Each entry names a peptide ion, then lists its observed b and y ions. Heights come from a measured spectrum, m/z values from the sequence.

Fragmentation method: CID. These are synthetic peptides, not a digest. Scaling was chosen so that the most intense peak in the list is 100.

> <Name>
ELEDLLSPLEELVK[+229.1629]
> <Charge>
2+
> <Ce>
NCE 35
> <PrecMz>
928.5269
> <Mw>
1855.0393
• 372.177 → 1 b3;
• 376.276 → 28 y1;
• 475.344 → 11 y2;
• 487.203 → 3 b4;
• 528.829 → 4 y7²⁺;
• 572.345 → 4 y8²⁺;
• 588.428 → 10 y3;
• 600.288 → 10 b5;
• 628.887 → 1 y9²⁺;
• 685.429 → 4 y10²⁺;
• 713.372 → 27 b6;
• 717.471 → 15 y4;
• 742.942 → 3 y11²⁺;
• 800.404 → 29 b7;
• 807.464 → 3 y12²⁺;
• 846.513 → 8 y5;
• 864.006 → 10 y13²⁺;
• 897.456 → 8 b8;
• 959.597 → 1 y6;
• 1010.540 → 2 b9;
• 1056.650 → 100 y7;
• 1139.583 → 3 b10;
• 1143.682 → 85 y8;
• 1256.766 → 26 y9;
• 1268.626 → 6 b11;
• 1369.850 → 2 y10;
• 1381.710 → 7 b12;
• 1480.778 → 16 b13;
• 1484.877 → 3 y11;
• 1613.920 → 26 y12

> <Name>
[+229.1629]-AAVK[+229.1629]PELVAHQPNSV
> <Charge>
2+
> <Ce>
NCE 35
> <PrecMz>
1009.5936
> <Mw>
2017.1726
• 372.244 → 2 b2;
• 416.214 → 2 y4;
• 471.313 → 2 b3;
• 544.273 → 1 y5;
• 584.379 → 3 b7²⁺;
• 633.913 → 9 b8²⁺;
• 669.431 → 15 b9²⁺;
• 681.331 → 3 y6;
• 737.961 → 27 b10²⁺;
• 752.369 → 3 y7;
• 801.990 → 100 b11²⁺;
• 828.571 → 15 b4;
• 850.517 → 1 b12²⁺;
• 851.437 → 1 y8;
• 859.494 → 2 y14²⁺;
• 907.538 → 6 b13²⁺;
• 951.054 → 4 b14²⁺;
• 964.521 → 2 y9;
• 1054.666 → 3 b6;
• 1167.750 → 4 b7;
• 1190.616 → 6 y11;
• 1266.819 → 8 b8;
• 1337.856 → 9 b9;
• 1474.915 → 7 b10;
• 1547.874 → 1 y12;
• 1602.973 → 4 b11

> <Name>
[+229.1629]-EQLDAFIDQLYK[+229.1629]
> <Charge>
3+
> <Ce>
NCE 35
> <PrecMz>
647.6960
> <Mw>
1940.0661
• 376.276 → 36 y1;
• 390.744 → 2 y4²⁺;
• 448.258 → 3 y5²⁺;
• 487.271 → 2 b2;
• 504.800 → 5 y6²⁺;
• 539.339 → 100 y2;
• 578.334 → 2 y7²⁺;
• 600.355 → 3 b3;
• 652.423 → 3 y3;
• 715.382 → 3 b4;
• 780.482 → 2 y4;
• 786.419 → 11 b5;
• 895.509 → 3 y5;
• 933.488 → 19 b6;
• 1046.572 → 8 b7;
• 1161.599 → 2 b8;
• 1289.657 → 2 b9

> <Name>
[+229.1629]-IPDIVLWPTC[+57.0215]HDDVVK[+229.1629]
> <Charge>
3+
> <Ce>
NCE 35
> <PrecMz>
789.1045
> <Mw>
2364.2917
• 343.254 → 18 b1;
• 376.276 → 24 y1;
• 471.266 → 9 y6²⁺;
• 475.344 → 25 y2;
• 551.282 → 13 y7²⁺;
• 555.334 → 28 b3;
• 574.413 → 25 y3;
• 601.805 → 4 y8²⁺;
• 650.332 → 100 y9²⁺;
• 668.418 → 18 b4;
• 689.440 → 30 y4;
• 743.372 → 41 y10²⁺;
• 767.486 → 43 b5;
• 799.914 → 3 y11²⁺;
• 804.466 → 28 y5;
• 838.937 → 16 b12²⁺;
• 849.448 → 1 y12²⁺;
• 880.570 → 75 b6;
• 896.451 → 29 b13²⁺;
• 905.990 → 25 y13²⁺;
• 941.525 → 19 y6;
• 945.985 → 24 b14²⁺;
• 995.519 → 11 b15²⁺;
• 1012.030 → 55 y15²⁺;
• 1066.650 → 56 b7;
• 1101.556 → 5 y7;
• 1202.604 → 9 y8;
• 1264.750 → 4 b9;
• 1299.656 → 46 y9;
• 1424.781 → 4 b10;
• 1485.736 → 5 y10;
• 1598.820 → 1 y11